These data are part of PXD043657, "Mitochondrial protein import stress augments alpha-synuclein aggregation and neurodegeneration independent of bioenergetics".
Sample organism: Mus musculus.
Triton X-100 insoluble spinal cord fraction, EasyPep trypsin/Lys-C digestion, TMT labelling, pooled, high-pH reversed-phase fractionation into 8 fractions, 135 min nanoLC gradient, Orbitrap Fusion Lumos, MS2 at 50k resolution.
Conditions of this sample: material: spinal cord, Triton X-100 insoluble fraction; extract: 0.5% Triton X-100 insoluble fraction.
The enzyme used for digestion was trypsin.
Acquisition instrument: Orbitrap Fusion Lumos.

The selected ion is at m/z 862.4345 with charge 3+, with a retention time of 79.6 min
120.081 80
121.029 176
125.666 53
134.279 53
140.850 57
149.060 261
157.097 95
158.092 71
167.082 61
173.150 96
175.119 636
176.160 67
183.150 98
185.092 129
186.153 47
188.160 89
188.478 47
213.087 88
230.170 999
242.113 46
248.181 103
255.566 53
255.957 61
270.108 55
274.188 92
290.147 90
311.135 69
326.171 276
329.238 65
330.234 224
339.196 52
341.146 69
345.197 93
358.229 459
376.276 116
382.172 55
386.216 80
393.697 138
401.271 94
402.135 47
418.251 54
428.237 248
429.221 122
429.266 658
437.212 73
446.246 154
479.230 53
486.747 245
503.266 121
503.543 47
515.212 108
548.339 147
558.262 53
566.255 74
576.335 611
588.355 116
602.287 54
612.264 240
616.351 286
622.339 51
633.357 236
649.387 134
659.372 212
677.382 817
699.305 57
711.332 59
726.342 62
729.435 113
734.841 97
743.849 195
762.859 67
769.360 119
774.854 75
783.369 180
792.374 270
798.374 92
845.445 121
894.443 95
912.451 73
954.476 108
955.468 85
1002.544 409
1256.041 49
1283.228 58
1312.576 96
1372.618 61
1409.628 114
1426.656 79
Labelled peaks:
whole tag: 230.17
b4: 677.38
b2: 429.27
y1: 175.12
b3: 576.34
b1: 358.23
b7: 1002.54
internal-PID: 326.17
y16++: 792.37
y3-H2O: 428.24
y9++: 486.75
a1: 330.23
b4-H2O: 659.37
y15++: 743.85
y16-H2O++: 783.37
y3: 446.25
a3: 548.34
y7++: 393.70
a4: 649.39
internal-PS: 185.09
y3-NH3: 429.22
y7-NH3: 769.36
y9-H2O: 954.48
internal-PSGSAD: 515.21
y15-H2O++: 734.84
internal-PS-CO: 157.10
a2: 401.27
y2: 290.15
internal-DP: 213.09
y9-NH3: 955.47
F immonium: 120.08
y8++: 437.21
y1-NH3: 158.09
internal-PAGD: 341.15
y14-NH3: 1372.62
internal-PS-H2O: 167.08
internal-PSG: 242.11
Candidate sequences:
1. [+229.1629]-QAFTPIDPPSGSADVSPAGDRDR, probability 99%
PTMs: a TMT 6/10/11-plex tag on the N-terminus; Calculated mass: 2584.2720 Da; Error: +3.7 ppm; Explained intensity: 65%; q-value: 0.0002; Source protein: Hamartin (Tsc1, Q9EP53); Organism: Mus musculus; Precursor neutral mass: 2584.282 Da